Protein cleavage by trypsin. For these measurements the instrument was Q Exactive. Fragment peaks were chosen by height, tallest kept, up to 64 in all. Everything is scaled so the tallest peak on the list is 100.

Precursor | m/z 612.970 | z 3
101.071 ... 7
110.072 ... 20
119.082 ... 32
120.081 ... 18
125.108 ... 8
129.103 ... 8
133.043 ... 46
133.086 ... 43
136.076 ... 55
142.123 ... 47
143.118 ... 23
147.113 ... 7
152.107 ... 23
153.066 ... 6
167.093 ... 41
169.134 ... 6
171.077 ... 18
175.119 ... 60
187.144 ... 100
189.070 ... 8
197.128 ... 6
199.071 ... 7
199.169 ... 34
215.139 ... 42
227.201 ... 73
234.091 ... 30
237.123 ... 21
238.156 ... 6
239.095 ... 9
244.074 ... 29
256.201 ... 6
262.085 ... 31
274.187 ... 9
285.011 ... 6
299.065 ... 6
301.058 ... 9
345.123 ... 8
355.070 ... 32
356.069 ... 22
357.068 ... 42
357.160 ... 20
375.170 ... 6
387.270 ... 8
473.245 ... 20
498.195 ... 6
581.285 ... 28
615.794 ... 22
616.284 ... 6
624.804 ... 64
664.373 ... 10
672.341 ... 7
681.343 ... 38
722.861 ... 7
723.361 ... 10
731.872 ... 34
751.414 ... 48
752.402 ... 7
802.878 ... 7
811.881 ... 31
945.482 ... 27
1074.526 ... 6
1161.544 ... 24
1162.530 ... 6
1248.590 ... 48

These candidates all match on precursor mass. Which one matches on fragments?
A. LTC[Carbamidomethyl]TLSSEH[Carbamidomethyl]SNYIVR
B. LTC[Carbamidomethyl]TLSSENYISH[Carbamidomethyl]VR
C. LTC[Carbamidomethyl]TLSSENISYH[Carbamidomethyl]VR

Candidate A. Series b and y, matched ions: 17 for A, 14 for B and 14 for C.

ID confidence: high
Interpreted peaks:
- 110.072: imm(H)
- 133.043: imm(C(cam))
- 136.076: imm(Y)
- 175.119: y1
- 187.144: a2
- 197.128: b2-H2O
- 215.139: b2
- 234.091: TC[Carbamidomethyl]-CO internal
- 244.074: TC[Carbamidomethyl]-H2O internal
- 262.085: TC[Carbamidomethyl] internal
- 274.187: y2
- 357.160: b3-H2O
- 375.170: b3
- 387.270: y3
- 473.245: y7++
- 498.195: SSEH[Carbamidomethyl] internal
- 581.285: y9++
- 615.794: y10-H2O++
- 616.284: y10-NH3++
- 624.804: y10++
- 664.373: y5
- 672.341: y11-H2O++
- 681.343: y11++
- 722.861: y12-H2O++
- 723.361: y12-NH3++
- 731.872: y12++
- 751.414: y6
- 802.878: y13-H2O++
- 811.881: y13++
- 945.482: y7
- 1074.526: y8
- 1161.544: y9
- 1248.590: y10